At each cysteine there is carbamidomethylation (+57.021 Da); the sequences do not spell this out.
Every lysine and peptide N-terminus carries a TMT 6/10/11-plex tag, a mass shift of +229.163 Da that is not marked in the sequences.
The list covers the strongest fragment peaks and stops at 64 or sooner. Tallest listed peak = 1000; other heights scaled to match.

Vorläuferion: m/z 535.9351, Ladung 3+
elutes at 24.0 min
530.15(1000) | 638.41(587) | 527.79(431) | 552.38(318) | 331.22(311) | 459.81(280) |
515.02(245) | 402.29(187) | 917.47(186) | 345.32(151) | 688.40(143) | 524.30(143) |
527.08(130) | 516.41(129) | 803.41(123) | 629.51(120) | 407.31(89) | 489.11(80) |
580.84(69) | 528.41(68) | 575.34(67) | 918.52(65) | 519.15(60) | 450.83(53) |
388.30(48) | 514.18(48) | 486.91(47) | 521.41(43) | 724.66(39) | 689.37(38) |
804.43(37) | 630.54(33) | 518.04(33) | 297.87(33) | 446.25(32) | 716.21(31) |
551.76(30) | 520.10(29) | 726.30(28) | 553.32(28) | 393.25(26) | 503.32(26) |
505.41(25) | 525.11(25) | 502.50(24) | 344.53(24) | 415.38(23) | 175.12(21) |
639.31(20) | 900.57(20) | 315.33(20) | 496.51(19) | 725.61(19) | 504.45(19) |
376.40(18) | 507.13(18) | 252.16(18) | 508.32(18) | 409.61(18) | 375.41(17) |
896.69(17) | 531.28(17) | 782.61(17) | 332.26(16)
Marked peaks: {"175.12": "y(1)", "331.22": "y(3)", "446.25": "y(4)", "575.34": "y(5)", "688.40": "y(6)", "917.47": "y(8)", "527.79": "y(9)²⁺", "415.38": "b(3)", "552.38": "b(4)", "516.41": "b(8)²⁺", "580.84": "b(9)²⁺", "638.41": "b(10)²⁺", "629.51": "b(10)-H2O²⁺", "524.30": "a(4)", "402.29": "b(6)²⁺ or y(7)²⁺", "803.41": "y(7) or b(6)", "530.15": "p-H2O³⁺", "553.32": "b(4)+i"}
Best match: AGGHHNDLEDVGR
Confidence: 99%
Runners-up: -
Modifications: only the fixed ones | Monoisotopic mass: 1604.7858 Da | Precursor mass error: -1.5 ppm | Matched intensity: 64% | Backbone bonds with an ion: 8 of 12 | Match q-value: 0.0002 | Source protein: Alanine--tRNA ligase, mitochondrial (AARS2, Q5JTZ9) | Position in protein: 111-123 | Species: Homo sapiens | Neutral mass: 1604.783 Da | Stretches of unproven order: A1-G3, N6-D7, V11-G12

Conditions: Derived from Homo sapiens. Proteolysis: trypsin. For these measurements the instrument was Orbitrap Fusion Lumos and fragmentation was done by CID. Fragments were measured at unit resolution, so match them within 0.5 m/z.